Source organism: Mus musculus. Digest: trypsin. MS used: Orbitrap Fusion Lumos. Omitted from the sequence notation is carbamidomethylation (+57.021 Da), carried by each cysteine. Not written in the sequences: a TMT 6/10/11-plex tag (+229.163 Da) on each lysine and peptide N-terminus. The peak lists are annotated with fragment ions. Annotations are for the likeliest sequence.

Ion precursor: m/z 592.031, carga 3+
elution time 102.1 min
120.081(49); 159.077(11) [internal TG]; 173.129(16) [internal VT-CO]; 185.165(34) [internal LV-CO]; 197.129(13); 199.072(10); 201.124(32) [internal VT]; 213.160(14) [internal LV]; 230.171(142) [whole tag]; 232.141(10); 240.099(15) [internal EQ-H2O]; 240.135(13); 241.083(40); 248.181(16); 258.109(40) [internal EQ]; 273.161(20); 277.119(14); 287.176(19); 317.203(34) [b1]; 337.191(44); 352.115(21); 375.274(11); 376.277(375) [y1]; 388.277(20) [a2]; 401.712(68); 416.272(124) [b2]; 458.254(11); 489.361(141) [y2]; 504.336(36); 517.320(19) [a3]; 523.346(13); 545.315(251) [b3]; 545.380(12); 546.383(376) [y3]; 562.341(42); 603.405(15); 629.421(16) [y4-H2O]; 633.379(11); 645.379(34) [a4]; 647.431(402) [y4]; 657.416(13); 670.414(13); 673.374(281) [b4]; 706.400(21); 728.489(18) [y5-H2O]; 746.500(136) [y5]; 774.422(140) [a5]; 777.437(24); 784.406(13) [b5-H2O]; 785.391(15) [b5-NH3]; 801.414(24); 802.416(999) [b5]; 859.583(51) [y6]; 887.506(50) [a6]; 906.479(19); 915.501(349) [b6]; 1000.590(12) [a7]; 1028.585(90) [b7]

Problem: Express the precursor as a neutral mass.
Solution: By the relation M = (m/z − 1.00728) × 3, M is 1773.071 Da.

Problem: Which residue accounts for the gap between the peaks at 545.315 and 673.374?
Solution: Spacing 128.059 -> glutamine (Q), residue mass 128.059.

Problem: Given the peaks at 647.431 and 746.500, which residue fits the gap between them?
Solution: Measured gap 99.069 versus residue mass 99.068: a match to valine (V).

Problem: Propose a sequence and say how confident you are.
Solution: SVEQEILVTGIK
How sure: 0.99
Alternatives: nothing close